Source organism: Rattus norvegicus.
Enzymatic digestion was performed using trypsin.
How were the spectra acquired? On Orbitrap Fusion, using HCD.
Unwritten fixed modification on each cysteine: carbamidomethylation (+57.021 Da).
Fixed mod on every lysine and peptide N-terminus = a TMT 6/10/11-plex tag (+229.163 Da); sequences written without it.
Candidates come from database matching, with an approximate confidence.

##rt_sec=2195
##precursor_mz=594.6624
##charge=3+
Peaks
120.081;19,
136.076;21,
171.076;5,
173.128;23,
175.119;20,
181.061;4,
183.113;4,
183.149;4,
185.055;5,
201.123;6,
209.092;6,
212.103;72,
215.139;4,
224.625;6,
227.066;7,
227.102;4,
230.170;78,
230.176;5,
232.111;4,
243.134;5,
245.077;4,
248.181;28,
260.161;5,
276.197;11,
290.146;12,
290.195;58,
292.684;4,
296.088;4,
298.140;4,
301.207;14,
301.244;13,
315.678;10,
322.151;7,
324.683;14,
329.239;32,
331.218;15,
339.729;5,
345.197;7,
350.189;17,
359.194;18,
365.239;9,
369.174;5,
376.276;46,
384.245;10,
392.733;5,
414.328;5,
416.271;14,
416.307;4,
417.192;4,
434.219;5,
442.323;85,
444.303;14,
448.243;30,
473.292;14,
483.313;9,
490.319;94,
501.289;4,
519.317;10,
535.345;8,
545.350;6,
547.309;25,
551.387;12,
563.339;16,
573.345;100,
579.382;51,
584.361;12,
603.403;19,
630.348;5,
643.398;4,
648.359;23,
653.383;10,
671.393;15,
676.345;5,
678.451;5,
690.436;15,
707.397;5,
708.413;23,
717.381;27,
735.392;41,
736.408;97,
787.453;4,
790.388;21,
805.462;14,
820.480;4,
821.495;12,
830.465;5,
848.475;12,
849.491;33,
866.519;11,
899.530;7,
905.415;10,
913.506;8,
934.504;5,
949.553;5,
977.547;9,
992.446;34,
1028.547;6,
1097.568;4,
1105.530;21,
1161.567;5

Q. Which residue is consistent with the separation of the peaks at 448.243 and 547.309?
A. With a residue mass of 99.068, valine (V) matches the gap of 99.066.

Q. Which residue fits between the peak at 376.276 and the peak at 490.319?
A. The gap is 114.043, which matches asparagine (N), residue mass 114.043.

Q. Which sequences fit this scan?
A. AM[+15.9949]VTSLEDSLNK, 0.99

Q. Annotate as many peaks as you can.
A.
376.276  y1
490.319  y2
603.403  y3
690.436  y4
805.462  y5
934.504  y6
301.207  b1
448.243  b2
547.309  b3
648.359  b4
735.392  b5
848.475  b6
473.292  y2-NH3
787.453  y5-H2O
384.245  b2-CH4SO
483.313  b3-CH4SO
584.361  b4-CH4SO
630.348  b4-H2O
671.393  b5-CH4SO
717.381  b5-H2O
830.465  b6-H2O
1028.547  b8-CH4SO
1161.567  b9-H2O
519.317  a3
707.397  a5
820.480  a6
230.170  cleaved tag

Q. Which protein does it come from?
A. Nucleoprotein TPR (Tpr, F1MA98), residues 967 to 978.

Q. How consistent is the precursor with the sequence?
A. Calculation gives m/z 594.6622, hence an error of +0.4 ppm.